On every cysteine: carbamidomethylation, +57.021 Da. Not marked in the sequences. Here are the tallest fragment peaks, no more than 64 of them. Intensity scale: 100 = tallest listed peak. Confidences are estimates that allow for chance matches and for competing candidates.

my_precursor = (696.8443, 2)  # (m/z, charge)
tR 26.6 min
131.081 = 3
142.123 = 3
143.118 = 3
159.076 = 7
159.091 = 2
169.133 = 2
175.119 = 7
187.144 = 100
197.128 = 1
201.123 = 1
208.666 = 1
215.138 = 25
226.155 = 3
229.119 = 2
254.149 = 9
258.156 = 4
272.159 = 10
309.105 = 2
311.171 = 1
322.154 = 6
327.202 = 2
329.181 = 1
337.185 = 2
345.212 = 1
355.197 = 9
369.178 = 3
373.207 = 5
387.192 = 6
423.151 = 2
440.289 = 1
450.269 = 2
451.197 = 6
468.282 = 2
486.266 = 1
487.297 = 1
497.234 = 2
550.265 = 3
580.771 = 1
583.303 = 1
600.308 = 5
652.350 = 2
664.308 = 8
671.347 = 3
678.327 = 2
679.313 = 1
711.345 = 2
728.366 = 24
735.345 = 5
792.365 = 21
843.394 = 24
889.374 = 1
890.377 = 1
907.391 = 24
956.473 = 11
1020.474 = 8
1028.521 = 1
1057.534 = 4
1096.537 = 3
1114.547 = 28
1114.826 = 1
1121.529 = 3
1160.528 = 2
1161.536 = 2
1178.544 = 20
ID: TIGTLDGANVEM(+15.99)R
Certainty: firm
Precursor error: +1.8 ppm
Backbone bonds with an ion: 11 of 12
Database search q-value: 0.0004
Identified fragments:
y(1): 175.119
y(2): 322.154
y(3): 451.197
y(4): 550.265
y(5): 664.308
y(6): 735.345
y(7): 792.365
y(8): 907.391
y(9): 1020.474
y(10): 1121.529
y(11): 1178.544
b(2): 215.138
b(3): 272.159
b(4): 373.207
y(2)-CH4SO: 258.156
y(4)-CH4SO: 486.266
y(5)-CH4SO: 600.308
y(6)-CH4SO: 671.347
y(7)-CH4SO: 728.366
y(8)-CH4SO: 843.394
y(8)-H2O: 889.374
y(9)-CH4SO: 956.473
y(11)-CH4SO: 1114.547
y(11)-H2O: 1160.528
y(11)-H2O++: 580.771
b(2)-H2O: 197.128
b(3)-H2O: 254.149
b(4)-H2O: 355.197
b(5)-H2O: 468.282
b(6)-H2O: 583.303
a(2): 187.144
a(4): 345.212
internal-GT-CO: 131.081
internal-GT: 159.076
internal-LD-CO: 201.123
internal-LD: 229.119
y(8)-H2O isotope: 890.377
y(11)-H2O isotope: 1161.536

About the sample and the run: Digestion of the proteins employed trypsin. Note that the data were acquired on Q Exactive with HCD fragmentation.